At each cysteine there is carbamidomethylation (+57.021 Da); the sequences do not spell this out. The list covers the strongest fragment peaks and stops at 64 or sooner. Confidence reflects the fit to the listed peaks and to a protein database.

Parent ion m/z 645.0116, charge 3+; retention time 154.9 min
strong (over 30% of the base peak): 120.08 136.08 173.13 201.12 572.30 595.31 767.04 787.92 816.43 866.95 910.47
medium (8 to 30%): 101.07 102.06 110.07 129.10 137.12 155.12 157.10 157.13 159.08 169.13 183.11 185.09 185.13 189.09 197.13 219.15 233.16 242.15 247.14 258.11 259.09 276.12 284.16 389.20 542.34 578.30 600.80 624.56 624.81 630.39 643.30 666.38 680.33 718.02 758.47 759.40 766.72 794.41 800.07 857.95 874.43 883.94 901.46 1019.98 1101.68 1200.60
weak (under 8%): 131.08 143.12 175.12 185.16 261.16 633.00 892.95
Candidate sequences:
- ISTGGGETEETLKKLLQE [0.99]
Chemical formula: C82H141N21O32; Calculated mass: 1932.0052 Da; Share of listed intensity explained: 50%; Protein: Periostin (POSTN, Q15063); Residues: 765-782; Neutral mass: 1932.013 Da
Matched peaks: 101.07: Q immonium; 102.06: E immonium; 131.08: internal TG-CO; 159.08: internal TG; 173.13: a2; 183.11: b2-H2O; 189.09: internal ST; 201.12: b2; 242.15: internal LQ; 258.11: y2-H2O; 259.09: y2-NH3; 276.12: y2; 284.16: b3-H2O; 389.20: y3; 578.30: y16³⁺; 630.39: y5; 666.38: y11²⁺; 758.47: y6; 787.92: y14²⁺; 816.43: y15²⁺; 857.95: y16-H2O²⁺; 866.95: y16²⁺; 901.46: y17-H2O²⁺; 910.47: y17²⁺

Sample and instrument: Taxonomy: Homo sapiens. Experimental condition: material: prostate tissue (FFPE radical prostatectomy); extract: whole cell protein extract, SAX fractionated; method: Super-SILAC spike-in reference, Q Exactive. These are HCD spectra.